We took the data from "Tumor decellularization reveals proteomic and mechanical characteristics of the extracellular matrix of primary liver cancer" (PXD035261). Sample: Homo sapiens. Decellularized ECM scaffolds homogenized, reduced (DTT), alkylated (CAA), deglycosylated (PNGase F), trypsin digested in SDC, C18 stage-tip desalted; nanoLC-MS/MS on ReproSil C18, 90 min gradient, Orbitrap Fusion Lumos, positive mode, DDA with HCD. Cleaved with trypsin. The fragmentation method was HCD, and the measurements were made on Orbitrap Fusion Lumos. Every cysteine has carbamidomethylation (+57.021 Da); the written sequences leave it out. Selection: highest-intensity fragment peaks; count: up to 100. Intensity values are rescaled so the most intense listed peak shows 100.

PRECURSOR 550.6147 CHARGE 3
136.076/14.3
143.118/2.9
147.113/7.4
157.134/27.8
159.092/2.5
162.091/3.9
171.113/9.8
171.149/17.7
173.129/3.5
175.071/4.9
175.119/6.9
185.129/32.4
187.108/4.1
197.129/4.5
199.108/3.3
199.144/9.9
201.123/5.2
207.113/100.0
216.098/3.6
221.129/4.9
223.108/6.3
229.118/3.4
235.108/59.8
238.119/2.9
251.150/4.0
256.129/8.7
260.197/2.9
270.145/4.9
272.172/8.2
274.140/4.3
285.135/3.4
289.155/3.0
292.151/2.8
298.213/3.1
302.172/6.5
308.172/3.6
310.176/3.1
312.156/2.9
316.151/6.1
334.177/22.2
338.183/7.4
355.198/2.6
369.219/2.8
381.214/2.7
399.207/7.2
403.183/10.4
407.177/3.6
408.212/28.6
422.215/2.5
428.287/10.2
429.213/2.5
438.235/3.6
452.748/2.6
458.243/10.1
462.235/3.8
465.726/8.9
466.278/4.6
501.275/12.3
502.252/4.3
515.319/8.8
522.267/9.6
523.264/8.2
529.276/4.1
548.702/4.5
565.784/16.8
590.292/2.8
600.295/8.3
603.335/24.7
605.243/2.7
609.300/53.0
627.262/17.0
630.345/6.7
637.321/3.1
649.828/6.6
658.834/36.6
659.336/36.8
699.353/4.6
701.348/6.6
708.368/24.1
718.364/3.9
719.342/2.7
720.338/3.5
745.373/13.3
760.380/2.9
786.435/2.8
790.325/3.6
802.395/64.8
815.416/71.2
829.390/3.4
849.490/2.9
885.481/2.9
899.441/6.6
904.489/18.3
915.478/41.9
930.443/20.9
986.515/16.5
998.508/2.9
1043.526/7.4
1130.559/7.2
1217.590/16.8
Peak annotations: 175.119 is y1 | 338.183 is y2 | 466.278 is y3 | 603.335 is y4 | 302.172 is y4++ | 718.364 is y5 | 815.416 is y6 | 408.212 is y6++ | 930.443 is y7 | 465.726 is y7++ | 1043.526 is y8 | 522.267 is y8++ | 1130.559 is y9 | 565.784 is y9++ | 1217.590 is y10 | 609.300 is y10++ | 658.834 is y11++ | 708.368 is y12++ | 235.108 is b2 | 334.177 is b3 | 399.207 is y6-H2O++ | 600.295 is y10-H2O++ | 649.828 is y11-H2O++ | 207.113 is a2 | 171.149 is internal VV-CO | 173.129 is internal SL-CO | 175.071 is internal SS | 187.108 is internal VS | 199.144 is internal VV | 201.123 is internal SL | 229.118 is internal LD | 256.129 is internal VSS-H2O | 274.140 is internal VSS | 316.151 is internal SLD | 403.183 is internal SSLD | 136.076 is Imm-Y | 659.336 is y11++ iso1
Peptide call: SFVVSSLDPDHKYR [99%]
Modified residues: none | Share of listed intensity explained: 59% | Backbone bonds with an ion: 12 of 13 | Organism: Homo sapiens | Measured neutral mass: 1648.822 Da | Stretches of unproven order: S1-F2